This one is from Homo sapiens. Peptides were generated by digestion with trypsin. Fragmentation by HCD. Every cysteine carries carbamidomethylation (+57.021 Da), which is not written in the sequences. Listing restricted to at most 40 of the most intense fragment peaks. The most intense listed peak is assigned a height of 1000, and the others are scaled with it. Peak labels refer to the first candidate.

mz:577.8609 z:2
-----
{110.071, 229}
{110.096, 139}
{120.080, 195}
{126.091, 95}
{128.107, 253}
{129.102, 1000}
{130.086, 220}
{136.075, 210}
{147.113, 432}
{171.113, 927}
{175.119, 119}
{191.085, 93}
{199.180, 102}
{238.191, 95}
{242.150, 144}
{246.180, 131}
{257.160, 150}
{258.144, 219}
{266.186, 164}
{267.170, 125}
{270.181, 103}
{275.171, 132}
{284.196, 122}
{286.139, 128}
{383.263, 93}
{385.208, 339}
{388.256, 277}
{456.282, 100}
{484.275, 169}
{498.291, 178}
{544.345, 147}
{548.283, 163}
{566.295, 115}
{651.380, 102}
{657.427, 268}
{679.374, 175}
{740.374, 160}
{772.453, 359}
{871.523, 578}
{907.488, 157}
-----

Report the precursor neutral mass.
Computed: 1153.707 Da. Method: (m/z − 1.00728) × 2.

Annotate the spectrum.
147.11	y1
275.17	y2
388.26	y3
544.35	y5
657.43	y6
772.45	y7
871.52	y8
284.20	b2
383.26	b3
498.29	b4
129.10	y1-H2O
130.09	y1-NH3
257.16	y2-H2O
258.14	y2-NH3
266.19	b2-H2O
267.17	b2-NH3
128.11	a1
171.11	internal LG
242.15	internal LQ
270.18	internal LGV
286.14	internal DLG
385.21	internal VDLG
456.28	internal KVDL

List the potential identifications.
  (ac)-LKVDLGVLQK (99%)